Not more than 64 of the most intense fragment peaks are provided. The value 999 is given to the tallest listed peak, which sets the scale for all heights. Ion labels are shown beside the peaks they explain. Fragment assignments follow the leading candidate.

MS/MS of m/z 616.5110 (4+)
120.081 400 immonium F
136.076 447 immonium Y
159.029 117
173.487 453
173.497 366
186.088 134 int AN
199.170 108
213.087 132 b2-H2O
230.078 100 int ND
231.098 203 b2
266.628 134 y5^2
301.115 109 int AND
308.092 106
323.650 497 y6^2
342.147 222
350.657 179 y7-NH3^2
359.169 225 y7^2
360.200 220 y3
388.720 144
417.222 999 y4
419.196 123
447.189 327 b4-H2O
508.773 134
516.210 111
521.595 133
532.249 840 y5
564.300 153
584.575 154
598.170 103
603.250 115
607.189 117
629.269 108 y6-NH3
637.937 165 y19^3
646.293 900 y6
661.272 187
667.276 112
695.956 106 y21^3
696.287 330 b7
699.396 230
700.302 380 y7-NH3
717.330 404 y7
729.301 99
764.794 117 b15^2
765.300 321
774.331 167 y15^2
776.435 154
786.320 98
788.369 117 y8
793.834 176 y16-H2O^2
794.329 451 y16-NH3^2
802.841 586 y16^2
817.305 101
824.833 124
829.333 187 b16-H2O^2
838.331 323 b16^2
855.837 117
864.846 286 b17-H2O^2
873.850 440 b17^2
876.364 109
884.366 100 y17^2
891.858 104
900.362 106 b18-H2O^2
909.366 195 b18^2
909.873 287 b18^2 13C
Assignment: ETFSSSGYGGSDHTDFAANDGGQR (confidence 0.99)
Modifications: none
Precursor error: +5.8 ppm
Explained intensity: 71%
Measured neutral mass: 2462.015 Da
Residues the ladder does not order: E1-T2, S6-G7, G10-D15, G22-R24

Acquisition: Protease: trypsin. Precursors were fragmented using HCD; instrument: Orbitrap Fusion.